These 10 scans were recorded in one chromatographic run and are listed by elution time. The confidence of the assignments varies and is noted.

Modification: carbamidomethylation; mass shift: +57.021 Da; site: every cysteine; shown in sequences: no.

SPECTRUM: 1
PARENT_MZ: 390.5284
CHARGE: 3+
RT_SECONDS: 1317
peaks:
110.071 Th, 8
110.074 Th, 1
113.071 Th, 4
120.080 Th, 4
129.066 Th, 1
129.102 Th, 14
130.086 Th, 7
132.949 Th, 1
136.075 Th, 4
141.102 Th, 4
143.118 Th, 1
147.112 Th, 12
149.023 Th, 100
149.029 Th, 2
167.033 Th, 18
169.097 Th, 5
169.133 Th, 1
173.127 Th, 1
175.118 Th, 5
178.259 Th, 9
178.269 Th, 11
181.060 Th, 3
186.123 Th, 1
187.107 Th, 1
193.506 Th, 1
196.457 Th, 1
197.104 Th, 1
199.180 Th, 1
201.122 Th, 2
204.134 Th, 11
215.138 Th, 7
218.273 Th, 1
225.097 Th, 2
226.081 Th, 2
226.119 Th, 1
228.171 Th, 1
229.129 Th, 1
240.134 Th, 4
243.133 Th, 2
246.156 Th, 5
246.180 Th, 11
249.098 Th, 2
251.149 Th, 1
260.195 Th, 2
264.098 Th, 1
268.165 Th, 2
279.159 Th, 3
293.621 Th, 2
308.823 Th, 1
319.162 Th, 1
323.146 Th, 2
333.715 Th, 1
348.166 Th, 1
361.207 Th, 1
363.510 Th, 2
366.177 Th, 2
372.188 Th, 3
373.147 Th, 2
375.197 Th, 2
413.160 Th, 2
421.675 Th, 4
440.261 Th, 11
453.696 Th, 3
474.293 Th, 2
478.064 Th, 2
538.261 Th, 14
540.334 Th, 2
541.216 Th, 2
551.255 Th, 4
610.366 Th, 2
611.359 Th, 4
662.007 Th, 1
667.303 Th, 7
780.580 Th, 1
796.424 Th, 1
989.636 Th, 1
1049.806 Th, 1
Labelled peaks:
y1	147.112
y2	246.180
y3	361.207
y4	474.293
y5	611.359
y7	796.424
y1-H2O	129.102
y1-NH3	130.086
y2-H2O	228.171
b2-H2O	225.097
b2-NH3	226.081
b4-H2O	413.160
b5-H2O	541.216
b8-H2O++	453.696
Imm-H	110.071
Putative peptide: QNMGQHLDVK
Certainty: 99%
Elemental formula: C48H80N16O16S
Backbone bonds with an ion: 6 of 9

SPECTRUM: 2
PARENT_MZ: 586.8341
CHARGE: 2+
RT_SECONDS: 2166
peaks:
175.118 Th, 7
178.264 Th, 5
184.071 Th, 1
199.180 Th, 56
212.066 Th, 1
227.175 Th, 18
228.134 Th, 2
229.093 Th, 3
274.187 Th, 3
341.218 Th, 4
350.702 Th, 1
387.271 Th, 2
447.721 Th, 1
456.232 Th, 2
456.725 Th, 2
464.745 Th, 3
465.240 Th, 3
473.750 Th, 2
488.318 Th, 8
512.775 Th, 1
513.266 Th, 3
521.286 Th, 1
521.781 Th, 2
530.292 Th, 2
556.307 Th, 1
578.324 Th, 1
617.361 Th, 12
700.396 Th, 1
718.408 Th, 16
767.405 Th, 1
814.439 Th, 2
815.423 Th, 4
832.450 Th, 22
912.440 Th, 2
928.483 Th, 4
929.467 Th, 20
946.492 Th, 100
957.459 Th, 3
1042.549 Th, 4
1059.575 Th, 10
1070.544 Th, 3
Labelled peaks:
y1	175.118
y2	274.187
y3	387.271
y4	488.318
y5	617.361
y6	718.408
y7	832.450
y8	946.492
y8++	473.750
y9	1059.575
y9++	530.292
b2	227.175
b3	341.218
b5	556.307
y6-H2O	700.396
y6-H2O++	350.702
y7-H2O	814.439
y7-NH3	815.423
y8-H2O	928.483
y8-NH3	929.467
y8-H2O++	464.745
y8-NH3++	465.240
y9-NH3	1042.549
y9-H2O++	521.286
y9-NH3++	521.781
a2	199.180
p-NH3++	578.324
internal-IN	228.134
internal-NN	229.093
Putative peptide: IINNTETLVR
Certainty: 99%
Elemental formula: C50H89N15O17
Backbone bonds with an ion: 9 of 9

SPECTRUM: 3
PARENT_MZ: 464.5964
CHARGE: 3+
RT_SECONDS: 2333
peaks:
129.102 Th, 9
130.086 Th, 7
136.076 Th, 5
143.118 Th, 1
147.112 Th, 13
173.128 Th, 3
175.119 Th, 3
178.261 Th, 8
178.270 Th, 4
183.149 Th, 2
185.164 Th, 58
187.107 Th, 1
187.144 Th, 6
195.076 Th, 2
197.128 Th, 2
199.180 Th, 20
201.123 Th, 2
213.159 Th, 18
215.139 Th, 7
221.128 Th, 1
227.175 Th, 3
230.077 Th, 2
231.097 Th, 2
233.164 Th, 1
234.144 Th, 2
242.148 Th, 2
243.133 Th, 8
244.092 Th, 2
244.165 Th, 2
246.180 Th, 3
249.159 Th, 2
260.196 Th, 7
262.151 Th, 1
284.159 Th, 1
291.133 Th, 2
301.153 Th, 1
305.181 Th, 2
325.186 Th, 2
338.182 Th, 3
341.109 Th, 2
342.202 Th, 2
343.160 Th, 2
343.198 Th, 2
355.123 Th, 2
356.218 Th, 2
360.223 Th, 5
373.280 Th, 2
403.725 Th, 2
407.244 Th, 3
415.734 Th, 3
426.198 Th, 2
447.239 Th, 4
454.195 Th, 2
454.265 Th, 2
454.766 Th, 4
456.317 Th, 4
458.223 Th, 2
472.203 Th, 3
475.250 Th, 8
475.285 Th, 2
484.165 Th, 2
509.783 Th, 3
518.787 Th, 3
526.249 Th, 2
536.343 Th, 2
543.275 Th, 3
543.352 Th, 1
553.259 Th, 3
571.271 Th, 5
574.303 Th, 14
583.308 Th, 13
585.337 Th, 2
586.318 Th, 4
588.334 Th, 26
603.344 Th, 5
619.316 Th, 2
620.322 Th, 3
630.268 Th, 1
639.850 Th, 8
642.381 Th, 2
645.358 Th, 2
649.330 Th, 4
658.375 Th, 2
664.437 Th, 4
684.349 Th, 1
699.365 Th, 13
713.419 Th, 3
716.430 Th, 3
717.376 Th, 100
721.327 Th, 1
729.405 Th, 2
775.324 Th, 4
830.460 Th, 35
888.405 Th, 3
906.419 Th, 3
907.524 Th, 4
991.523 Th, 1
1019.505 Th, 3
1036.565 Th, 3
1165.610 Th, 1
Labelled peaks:
y1	147.112
y2	260.196
y3	373.280
y3++	187.144
y4	536.343
y5	664.437
y7	907.524
y7++	454.265
y8	1036.565
y8++	518.787
y9	1165.610
y9++	583.308
y10++	639.850
b2	227.175
b3	356.218
b8	1019.505
y1-H2O	129.102
y1-NH3	130.086
y8-H2O++	509.783
y9-H2O++	574.303
a2	199.180
Imm-Y	136.076
Putative peptide: LIEENEKYILK
Certainty: 99%
Elemental formula: C64H106N14O20
Backbone bonds with an ion: 9 of 10

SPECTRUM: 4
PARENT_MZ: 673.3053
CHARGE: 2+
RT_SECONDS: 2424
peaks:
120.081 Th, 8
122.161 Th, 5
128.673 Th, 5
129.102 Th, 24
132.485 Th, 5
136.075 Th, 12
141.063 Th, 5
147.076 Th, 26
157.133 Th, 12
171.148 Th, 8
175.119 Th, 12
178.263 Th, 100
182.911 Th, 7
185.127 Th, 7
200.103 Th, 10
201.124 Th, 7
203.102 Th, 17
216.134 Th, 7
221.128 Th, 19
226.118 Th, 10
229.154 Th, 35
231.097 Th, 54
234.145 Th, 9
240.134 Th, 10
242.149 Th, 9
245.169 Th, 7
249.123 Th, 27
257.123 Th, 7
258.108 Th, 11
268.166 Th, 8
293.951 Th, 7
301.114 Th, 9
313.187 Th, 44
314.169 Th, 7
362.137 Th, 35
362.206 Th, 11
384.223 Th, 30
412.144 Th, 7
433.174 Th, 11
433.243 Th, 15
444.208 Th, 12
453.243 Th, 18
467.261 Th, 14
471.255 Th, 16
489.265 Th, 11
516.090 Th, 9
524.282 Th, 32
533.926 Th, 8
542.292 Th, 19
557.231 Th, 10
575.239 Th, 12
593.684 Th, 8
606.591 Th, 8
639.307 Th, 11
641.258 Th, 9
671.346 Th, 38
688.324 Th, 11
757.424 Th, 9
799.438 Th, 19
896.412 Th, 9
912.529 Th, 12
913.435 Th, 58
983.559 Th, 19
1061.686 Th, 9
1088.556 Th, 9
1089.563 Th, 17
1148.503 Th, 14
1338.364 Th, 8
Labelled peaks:
y1	147.076
y5	575.239
y6	688.324
y9	913.435
b2	231.097
b3	362.137
b4	433.174
y2-H2O	257.123
y2-NH3	258.108
y5-H2O	557.231
y9-NH3	896.412
a2	203.102
internal-APG	226.118
internal-GAI	242.149
internal-QGD	301.114
internal-AIQ	313.187
internal-PGAIQ	467.261
internal-PGAIQG	524.282
Putative peptide: TEMAPGAIQGDQQ
Certainty: 99%
Elemental formula: C54H88N16O22S
Backbone bonds with an ion: 6 of 12

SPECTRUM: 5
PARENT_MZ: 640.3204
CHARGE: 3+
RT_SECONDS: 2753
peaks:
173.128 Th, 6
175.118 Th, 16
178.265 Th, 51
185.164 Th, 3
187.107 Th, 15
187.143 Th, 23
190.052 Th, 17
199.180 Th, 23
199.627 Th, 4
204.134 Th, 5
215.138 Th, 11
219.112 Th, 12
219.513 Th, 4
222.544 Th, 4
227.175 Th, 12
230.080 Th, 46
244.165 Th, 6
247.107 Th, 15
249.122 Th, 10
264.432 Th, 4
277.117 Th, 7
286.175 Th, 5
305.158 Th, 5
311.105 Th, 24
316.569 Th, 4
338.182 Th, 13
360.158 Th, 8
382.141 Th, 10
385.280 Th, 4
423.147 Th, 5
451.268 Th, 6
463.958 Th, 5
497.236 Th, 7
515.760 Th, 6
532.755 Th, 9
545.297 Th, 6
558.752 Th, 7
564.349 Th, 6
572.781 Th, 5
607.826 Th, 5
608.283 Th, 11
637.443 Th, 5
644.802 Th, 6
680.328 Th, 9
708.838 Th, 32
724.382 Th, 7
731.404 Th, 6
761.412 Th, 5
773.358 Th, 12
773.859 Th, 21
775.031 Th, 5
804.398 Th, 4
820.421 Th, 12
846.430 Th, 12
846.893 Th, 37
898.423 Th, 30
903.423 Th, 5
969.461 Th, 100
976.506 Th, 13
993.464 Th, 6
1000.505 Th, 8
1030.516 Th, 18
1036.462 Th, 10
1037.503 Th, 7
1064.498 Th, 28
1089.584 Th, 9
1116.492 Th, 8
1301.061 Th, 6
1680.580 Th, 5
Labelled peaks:
y1	175.118
y6	761.412
y9	1030.516
y9++	515.760
y10++	572.781
y12++	644.802
y13++	680.328
y14++	708.838
y15++	773.358
y16++	846.893
b2	227.175
b10-NH3	969.461
a2	199.180
y15++ 13C	773.859
Putative peptide: LLFEGAGSNPGDKTLEDR
Certainty: 99%
Elemental formula: C82H131N23O30
Backbone bonds with an ion: 9 of 17

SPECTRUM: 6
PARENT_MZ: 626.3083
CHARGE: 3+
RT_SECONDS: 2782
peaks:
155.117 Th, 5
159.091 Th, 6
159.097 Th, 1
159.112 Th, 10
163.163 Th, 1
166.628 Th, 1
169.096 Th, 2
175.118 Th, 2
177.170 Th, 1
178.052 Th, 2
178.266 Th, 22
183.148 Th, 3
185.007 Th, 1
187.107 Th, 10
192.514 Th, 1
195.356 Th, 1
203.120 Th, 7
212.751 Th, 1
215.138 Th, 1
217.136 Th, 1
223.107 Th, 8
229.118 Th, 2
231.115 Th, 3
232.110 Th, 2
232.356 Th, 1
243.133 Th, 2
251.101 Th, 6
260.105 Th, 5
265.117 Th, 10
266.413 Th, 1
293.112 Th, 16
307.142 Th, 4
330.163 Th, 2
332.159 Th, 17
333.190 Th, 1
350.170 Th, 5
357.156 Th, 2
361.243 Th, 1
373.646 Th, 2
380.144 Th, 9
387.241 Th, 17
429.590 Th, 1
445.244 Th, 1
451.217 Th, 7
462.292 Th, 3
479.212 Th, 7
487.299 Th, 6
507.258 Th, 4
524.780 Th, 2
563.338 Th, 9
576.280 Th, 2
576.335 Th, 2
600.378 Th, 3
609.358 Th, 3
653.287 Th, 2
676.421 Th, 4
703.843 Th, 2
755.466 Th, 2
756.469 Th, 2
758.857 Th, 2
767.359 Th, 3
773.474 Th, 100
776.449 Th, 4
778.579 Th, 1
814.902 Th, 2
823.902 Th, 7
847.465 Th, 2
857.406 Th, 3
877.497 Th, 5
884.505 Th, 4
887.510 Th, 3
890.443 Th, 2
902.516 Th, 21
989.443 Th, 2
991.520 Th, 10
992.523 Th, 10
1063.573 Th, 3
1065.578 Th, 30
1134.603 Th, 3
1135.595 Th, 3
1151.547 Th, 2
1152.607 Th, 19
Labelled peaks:
y1	175.118
y4	487.299
y5	600.378
y7	756.469
y8	887.510
y14++	767.359
y15++	823.902
b2	231.115
y15-H2O++	814.902
a2	203.120
Putative peptide: VMLEGDSEEMGVIPSKR
Certainty: 90%
Elemental formula: C78H133N21O28S2
Backbone bonds with an ion: 7 of 16
Probable co-eluting peptide: VSYEPITTTLK [z=2] - b2 187.107, b3 350.170, y3 361.243, y4 462.292, b4 479.212, y5 563.338, y6 676.421, y7 773.474, y8 902.516, y9 1065.578, y10 1152.607

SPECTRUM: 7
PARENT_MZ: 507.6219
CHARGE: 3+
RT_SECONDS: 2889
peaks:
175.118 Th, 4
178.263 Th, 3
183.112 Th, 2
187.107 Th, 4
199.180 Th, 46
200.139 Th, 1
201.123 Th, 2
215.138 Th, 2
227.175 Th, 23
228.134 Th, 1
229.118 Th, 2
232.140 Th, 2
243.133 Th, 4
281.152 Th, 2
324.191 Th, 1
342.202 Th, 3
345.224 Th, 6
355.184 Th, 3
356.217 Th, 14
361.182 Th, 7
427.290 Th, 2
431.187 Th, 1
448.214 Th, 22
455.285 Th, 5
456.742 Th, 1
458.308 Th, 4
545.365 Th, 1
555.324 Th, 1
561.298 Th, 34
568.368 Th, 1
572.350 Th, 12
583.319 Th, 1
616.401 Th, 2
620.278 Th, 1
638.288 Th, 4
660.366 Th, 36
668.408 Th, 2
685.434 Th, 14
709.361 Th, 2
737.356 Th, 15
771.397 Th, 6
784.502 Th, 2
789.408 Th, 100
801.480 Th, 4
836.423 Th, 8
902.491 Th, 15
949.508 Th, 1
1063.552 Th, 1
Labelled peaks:
y1	175.118
y2	232.140
y3	345.224
y4	458.308
y5	572.350
y6	685.434
y7	784.502
b6	638.288
b7	737.356
b8	836.423
b9	949.508
b10	1063.552
y5-NH3	555.324
y6-NH3	668.408
b6-H2O	620.278
a7	709.361
Putative peptide: AVEHSNVVINLIGR
Certainty: 99%
Elemental formula: C66H113N21O20
Backbone bonds with an ion: 8 of 13
Probable co-eluting peptide: LLEVLSGER [z=2] - b2 227.175, b3 356.217, y3 361.182, y4 448.214, b4 455.285, y5 561.298, b5 568.368, y6 660.366, y7 789.408, y8 902.491

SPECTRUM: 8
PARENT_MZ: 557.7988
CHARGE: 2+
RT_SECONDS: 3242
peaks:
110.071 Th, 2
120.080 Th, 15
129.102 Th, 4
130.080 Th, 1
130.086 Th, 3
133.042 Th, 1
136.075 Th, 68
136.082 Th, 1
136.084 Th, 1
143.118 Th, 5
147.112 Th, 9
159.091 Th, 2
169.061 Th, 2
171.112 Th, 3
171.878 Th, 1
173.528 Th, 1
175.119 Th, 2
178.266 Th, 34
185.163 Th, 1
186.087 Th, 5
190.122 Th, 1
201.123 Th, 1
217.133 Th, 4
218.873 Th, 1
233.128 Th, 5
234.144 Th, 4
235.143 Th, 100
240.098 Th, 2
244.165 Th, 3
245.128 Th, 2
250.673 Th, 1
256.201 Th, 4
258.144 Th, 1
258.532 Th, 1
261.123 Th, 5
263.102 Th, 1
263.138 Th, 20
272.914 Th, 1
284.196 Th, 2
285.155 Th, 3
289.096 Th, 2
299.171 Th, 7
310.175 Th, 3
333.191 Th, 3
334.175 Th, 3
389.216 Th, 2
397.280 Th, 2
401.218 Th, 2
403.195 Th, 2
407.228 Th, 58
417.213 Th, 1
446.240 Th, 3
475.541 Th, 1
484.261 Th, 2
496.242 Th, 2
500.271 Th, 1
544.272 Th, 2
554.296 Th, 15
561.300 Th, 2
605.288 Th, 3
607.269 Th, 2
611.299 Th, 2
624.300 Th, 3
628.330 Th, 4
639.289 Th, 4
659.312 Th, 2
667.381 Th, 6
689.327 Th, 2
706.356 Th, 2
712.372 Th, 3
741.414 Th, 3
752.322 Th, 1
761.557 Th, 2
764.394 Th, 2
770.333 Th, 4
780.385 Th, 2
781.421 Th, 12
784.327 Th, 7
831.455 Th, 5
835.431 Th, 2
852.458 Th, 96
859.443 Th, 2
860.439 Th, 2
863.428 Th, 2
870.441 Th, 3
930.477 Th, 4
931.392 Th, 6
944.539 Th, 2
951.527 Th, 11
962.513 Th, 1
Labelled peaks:
y1	147.112
y2	310.175
y3	407.228
y4	554.296
y5	667.381
y6	781.421
y7	852.458
y8	951.527
b2	263.138
b3	334.175
b5	561.300
y1-H2O	129.102
y1-NH3	130.086
y3-H2O	389.216
y6-NH3	764.394
y7-NH3	835.431
b2-H2O	245.128
b5-NH3	544.272
a2	235.143
internal-VA-CO	143.118
internal-VA	171.112
internal-AN	186.087
internal-PY-CO	233.128
internal-PY	261.123
internal-VAN	285.155
internal-ANL	299.171
internal-ANLF	446.240
Imm-F	120.080
Imm-Y	136.075
Putative peptide: YVANLFPYK
Certainty: 70%
Close rivals: YVANIFPYK, probability 30%
These differ only by I and L, which have the same mass.

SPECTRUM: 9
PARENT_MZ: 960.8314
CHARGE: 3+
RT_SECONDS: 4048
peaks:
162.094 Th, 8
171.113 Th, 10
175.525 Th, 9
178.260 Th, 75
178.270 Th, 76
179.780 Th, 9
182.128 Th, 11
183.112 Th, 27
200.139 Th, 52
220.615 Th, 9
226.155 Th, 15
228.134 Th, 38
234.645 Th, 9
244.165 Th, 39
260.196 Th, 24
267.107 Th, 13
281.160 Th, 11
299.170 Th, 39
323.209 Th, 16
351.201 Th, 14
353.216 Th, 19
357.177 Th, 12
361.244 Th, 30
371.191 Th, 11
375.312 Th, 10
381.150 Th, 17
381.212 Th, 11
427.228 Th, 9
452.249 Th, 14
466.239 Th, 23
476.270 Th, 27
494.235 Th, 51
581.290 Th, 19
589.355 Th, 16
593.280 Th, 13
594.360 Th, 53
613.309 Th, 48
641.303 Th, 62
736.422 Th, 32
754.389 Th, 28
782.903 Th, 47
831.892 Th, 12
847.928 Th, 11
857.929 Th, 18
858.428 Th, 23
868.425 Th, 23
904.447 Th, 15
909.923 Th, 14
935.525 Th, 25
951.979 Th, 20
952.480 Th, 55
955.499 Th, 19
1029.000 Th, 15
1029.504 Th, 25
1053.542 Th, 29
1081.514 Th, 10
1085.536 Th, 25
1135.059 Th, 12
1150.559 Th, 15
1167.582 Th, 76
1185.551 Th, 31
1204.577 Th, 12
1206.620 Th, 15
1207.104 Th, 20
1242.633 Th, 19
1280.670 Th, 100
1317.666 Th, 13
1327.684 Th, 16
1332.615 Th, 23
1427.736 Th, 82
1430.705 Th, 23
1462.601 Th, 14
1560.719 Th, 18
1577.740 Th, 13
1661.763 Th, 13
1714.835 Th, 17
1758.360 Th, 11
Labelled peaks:
y2	244.165
y6	594.360
y10	935.525
y14	1430.705
y17	1714.835
y17++	857.929
y20++	1029.000
y21++	1085.536
y23++	1206.620
b2	228.134
b3	299.170
y2-H2O	226.155
b3-H2O	281.160
b4-NH3	381.212
b5-NH3	452.249
b6-NH3	581.290
b22-H2O++	1135.059
a2	200.139
internal-PGPV	351.201
internal-AVAE	371.191
internal-NEH	381.150
y17++ 13C	858.428
y20++ 13C	1029.504
Putative peptide: QVAVAELLENVGQVNEHDGGVQPGPVPK
Certainty: 90%
Elemental formula: C125H202N36O42
Backbone bonds with an ion: 10 of 27
Probable co-eluting peptide: LNEHFLNTTDFLDTIK [z=2] - y2 260.196, b3 357.177, y3 361.244, y4 476.270, b4 494.235, y5 589.355, b5 641.303, y6 736.422, b6 754.389, b7 868.425, y9 1053.542, y10 1167.582, b10 1185.551, y11 1280.670, b11 1332.615, y12 1427.736, b13 1560.719

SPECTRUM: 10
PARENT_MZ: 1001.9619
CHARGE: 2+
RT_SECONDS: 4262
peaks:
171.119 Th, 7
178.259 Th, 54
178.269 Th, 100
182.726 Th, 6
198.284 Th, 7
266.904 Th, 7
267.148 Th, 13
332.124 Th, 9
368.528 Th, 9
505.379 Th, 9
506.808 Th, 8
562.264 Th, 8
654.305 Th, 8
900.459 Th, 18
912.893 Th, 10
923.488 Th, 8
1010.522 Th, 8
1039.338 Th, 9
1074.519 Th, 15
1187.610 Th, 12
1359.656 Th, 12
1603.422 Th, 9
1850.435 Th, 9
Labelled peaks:
y5	562.264
y9	900.459
y11	1074.519
y12	1187.610
y14	1359.656
y10-CH4SO	923.488
y11-CH4SO	1010.522
a2	267.148
Putative peptide: FFDSFGDLSSPAAVM(ox)GNPK
Certainty: 90%
Elemental formula: C90H131N21O29S
Backbone bonds with an ion: 5 of 18

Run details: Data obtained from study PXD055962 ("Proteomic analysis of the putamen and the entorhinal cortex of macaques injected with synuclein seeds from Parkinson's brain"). Baboons were injected in the striatum with small or large alpha-synuclein proteopathic seeds purified from Parkinson's disease brains to study prion-like spreading in primates. Proteomics of the putamen (local) and entorhinal cortex (distant) was performed to assess temporal and spatial responses to seed injection. The proteins were cleaved with trypsin. Fragmentation by HCD; spectra measured on Orbitrap Fusion Lumos.